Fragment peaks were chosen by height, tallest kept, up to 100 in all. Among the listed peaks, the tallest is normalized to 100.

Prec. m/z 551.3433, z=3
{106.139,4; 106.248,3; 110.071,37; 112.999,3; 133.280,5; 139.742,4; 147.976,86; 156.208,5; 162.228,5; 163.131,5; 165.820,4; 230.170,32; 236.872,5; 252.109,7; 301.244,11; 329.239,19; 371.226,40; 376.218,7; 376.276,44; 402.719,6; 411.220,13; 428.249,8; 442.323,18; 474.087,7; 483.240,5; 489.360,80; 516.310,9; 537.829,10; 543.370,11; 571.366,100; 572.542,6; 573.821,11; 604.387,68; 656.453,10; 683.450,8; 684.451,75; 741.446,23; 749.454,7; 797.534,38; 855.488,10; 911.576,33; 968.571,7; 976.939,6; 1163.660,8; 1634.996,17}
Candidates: {"[TMT6plex]-VLEILNHDLK[TMT6plex]": "near certain, 99%"}
Modifications: a TMT 6/10/11-plex tag on the N-terminus and a TMT 6/10/11-plex tag on K10
Precursor error: +0.4 ppm
Cleavages seen: 9 of 9
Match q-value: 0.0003
Taxon: Canis lupus
Observed mass: 1651.008 Da
Identified fragments:
immonium H	110.071
cleaved tag	230.170
internal NH	252.109
a1	301.244
b1	329.239
y4++	371.226
y1	376.276
y5++	428.249
b2	442.323
y2	489.360
b7-NH3++	516.310
a3	543.370
b3	571.366
b8-NH3++	573.821
y3	604.387
a4	656.453
b4	684.451
y4	741.446
b5	797.534
y5	855.488
b6	911.576
y6	968.571
b8	1163.660

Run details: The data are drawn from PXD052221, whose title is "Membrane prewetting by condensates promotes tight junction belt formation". Sample origin: Canis lupus familiaris. Recorded for this sample: strain: MDCK-II. Proteins were subjected to digestion with trypsin. Instrument: Orbitrap Fusion Lumos.